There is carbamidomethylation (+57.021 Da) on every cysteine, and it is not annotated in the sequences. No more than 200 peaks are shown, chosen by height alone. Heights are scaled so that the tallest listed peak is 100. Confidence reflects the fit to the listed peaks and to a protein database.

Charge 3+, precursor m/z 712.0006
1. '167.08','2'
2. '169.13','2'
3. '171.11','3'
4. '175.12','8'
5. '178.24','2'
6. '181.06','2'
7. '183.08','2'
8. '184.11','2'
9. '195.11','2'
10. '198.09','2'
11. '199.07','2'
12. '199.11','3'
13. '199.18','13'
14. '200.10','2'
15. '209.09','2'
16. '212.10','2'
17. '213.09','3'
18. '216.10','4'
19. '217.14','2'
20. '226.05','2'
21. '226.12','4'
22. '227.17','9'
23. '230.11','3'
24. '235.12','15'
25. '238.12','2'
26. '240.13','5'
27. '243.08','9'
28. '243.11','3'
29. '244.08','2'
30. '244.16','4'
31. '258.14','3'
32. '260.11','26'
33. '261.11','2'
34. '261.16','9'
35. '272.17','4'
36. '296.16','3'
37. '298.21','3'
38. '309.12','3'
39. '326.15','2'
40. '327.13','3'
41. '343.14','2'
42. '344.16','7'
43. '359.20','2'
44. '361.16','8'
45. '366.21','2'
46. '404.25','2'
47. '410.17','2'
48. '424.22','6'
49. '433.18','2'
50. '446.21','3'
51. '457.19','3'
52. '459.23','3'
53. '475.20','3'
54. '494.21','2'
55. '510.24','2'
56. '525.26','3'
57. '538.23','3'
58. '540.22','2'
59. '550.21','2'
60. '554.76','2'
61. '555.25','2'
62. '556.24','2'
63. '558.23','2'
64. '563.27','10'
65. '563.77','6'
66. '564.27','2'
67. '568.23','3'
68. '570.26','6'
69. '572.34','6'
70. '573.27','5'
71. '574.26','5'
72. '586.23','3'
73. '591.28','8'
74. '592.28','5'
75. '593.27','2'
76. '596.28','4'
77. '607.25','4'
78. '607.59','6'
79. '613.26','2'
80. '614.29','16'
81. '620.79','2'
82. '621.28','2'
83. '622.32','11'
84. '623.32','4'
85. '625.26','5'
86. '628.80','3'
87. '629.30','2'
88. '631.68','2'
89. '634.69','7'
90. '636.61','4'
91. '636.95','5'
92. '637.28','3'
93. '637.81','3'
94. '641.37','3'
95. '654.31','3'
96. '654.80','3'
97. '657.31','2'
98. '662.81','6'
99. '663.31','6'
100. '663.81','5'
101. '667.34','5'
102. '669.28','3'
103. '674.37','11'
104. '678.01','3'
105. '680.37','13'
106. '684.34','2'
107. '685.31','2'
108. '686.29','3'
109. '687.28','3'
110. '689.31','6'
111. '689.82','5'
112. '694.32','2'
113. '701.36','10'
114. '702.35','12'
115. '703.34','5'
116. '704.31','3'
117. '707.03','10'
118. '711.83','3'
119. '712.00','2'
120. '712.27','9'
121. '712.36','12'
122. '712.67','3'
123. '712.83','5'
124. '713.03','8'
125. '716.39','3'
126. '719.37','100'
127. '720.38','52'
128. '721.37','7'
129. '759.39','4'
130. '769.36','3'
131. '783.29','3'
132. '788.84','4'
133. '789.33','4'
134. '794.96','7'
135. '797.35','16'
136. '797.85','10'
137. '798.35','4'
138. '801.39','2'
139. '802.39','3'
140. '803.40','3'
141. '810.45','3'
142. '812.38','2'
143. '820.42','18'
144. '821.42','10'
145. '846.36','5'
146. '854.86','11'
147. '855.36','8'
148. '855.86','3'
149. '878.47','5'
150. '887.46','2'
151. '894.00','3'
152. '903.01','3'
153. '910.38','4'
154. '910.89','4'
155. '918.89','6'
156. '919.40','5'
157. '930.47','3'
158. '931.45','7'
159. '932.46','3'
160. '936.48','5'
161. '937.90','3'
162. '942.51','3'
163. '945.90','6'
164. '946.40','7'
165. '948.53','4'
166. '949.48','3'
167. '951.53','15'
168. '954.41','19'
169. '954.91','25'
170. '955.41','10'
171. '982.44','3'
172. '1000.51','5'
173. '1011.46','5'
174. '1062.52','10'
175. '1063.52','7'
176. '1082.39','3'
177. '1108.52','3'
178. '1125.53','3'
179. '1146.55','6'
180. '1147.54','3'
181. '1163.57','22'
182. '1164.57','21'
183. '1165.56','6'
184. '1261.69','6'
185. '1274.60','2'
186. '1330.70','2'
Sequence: LLAQDSEHDHNDRNWQR (secure)
PTMs: none
Calculated mass: 2132.9736 Da
Precursor mass error: +3.0 ppm
Explained intensity: 21%
Bonds covered: 9 of 16
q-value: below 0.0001
Source protein: Voltage-dependent L-type calcium channel subunit beta-3 (Cacnb3, P54285)
Location: 459-475
Order not fixed by the main ion series: S6-E7, H10-D12, R13-Q16
Peak annotations:
y1 175.12
a2 199.18
b2 227.17
b3 298.21
y8-NH3^2 554.76
y8^2 563.27
y8^2 isotope 563.77
y8^2 2nd isotope 564.27
y9^2 620.79
y15^3 636.61
y15^3 isotope 636.95
y15^3 2nd isotope 637.28
y10^2 689.31
precursor^3 712.00
y5 759.39
y12-NH3^2 788.84
y12-NH3^2 isotope 789.33
y12^2 797.35
y12^2 isotope 797.85
y12^2 2nd isotope 798.35
y13-NH3^2 846.36
y13^2 854.86
y13^2 isotope 855.36
y13^2 2nd isotope 855.86
y14-NH3^2 910.38
y14^2 918.89
y14^2 isotope 919.40
y15-NH3^2 945.90
y15-NH3^2 isotope 946.40
y15^2 954.41
y15^2 isotope 954.91
y15^2 2nd isotope 955.41
y8-NH3 1108.52
y8 1125.53

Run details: The sample was prepared from Mus musculus. Sample conditions: strain: C57; material: sensorimotor cortex homogenate; treatment: alpha-synuclein preformed fibrils; time: 3 months post-injection; extract: phosphopeptide enrichment (PolyMAC). The enzyme used for digestion was trypsin. MS instrument: Orbitrap Fusion Lumos | fragmentation: HCD.